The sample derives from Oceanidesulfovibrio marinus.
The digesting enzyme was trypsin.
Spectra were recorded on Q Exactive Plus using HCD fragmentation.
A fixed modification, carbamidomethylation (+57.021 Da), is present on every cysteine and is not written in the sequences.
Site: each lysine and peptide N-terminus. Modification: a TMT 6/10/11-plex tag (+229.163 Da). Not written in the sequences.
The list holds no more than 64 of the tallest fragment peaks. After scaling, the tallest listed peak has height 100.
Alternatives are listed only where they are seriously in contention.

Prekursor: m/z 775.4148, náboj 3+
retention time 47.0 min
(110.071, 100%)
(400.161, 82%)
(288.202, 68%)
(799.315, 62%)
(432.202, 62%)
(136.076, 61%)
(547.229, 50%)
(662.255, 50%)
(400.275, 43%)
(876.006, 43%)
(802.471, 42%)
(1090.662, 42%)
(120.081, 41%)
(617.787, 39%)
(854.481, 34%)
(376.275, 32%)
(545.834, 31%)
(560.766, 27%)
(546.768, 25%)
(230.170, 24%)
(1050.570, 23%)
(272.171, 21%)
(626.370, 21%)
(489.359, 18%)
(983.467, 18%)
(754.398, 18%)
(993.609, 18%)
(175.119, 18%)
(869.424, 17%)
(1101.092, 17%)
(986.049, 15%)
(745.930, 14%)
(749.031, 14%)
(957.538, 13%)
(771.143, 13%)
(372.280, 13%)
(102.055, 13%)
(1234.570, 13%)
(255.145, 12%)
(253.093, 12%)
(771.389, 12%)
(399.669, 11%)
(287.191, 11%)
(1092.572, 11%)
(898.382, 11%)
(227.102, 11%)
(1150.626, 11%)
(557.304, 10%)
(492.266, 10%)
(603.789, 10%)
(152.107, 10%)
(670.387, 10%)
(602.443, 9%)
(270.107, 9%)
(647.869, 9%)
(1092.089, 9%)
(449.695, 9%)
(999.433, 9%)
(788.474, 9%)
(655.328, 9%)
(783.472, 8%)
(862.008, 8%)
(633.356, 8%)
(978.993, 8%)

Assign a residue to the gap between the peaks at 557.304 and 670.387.
Here the gap is 113.083, a match for leucine or isoleucine (L/I) with its residue mass of 113.084.

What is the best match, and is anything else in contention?
FDYVN[Deamidated]GGHNPPIIIGPDIR
Posterior probability: 99%
Other possibilities: none close

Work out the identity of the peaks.
175.119  y1
288.202  y2
557.304  y5
670.387  y6
783.472  y7
993.609  y9
1090.662  y10
545.834  y10(2+)
492.266  b2
655.328  b3
754.398  b4
869.424  b5
983.467  b7
560.766  b8(2+)
1234.570  b9
617.787  b9(2+)
771.389  b12(2+)
270.107  int GPD
110.071  imm(H)
120.081  imm(F)
136.076  imm(Y)
230.170  intact tag